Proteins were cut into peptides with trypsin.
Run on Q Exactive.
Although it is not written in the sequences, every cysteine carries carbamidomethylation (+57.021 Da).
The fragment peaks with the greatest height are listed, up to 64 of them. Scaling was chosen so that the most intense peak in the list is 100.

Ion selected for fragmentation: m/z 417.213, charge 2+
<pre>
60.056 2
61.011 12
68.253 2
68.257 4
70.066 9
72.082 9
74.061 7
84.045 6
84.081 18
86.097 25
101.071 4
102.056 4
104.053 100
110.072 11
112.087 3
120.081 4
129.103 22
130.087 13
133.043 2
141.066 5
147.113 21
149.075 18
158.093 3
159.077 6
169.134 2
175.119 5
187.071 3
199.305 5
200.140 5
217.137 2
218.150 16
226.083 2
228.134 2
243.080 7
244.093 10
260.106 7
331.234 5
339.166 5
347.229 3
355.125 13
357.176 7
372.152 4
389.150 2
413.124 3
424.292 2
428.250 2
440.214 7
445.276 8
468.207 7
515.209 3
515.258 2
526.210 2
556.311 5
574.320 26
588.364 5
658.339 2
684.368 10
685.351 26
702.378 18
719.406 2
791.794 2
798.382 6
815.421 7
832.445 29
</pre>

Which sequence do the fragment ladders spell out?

The neutral mass is 832.411 Da for the 2+ precursor at m/z 417.213.

y ladder as read from the C-terminus, with water plus a proton (19.018) as the base:
y1 147.113: +128.095 = K
y2 218.150: +71.037 = A
y3 331.234: +113.084 = L/I
y4 445.276: +114.042 = N
y5 574.320: +129.044 = E
y6 702.378: +128.058 = Q
The gap from the last y ion to the whole peptide (MH+) is 131.04, which corresponds to M

b ladder (N-terminus first), start = proton (1.007):
b2 260.106: +259.099 = a gap, perhaps C(+57.02) + V, or M + Q
b3 389.150: +129.044 = E

Record: peptide MQENLAK, matched; mass 832.411 Da, calculated. The steps do not tell L from I, so the letters chosen there are not shown by the ladders.

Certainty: confident, 99%
Peak annotations: 84.045 = immonium E-18, 84.081 = immonium K-17, 86.097 = immonium L/I, 101.071 = immonium Q, 102.056 = immonium E, 104.053 = immonium M, 129.103 = y1-18, 130.087 = y1-17, 147.113 = y1, 200.140 = y2-18, 218.150 = y2, 226.083 = internal-EN-18, 228.134 = internal-NL, 243.080 = b2-17, 244.093 = internal-EN, 260.106 = b2, 331.234 = y3, 339.166 = internal-ENL-18, 357.176 = internal-ENL, 372.152 = internal-QEN, 389.150 = b3, 428.250 = y4-17, 445.276 = y4, 556.311 = y5-18, 574.320 = y5, 684.368 = y6-18, 685.351 = y6-17, 702.378 = y6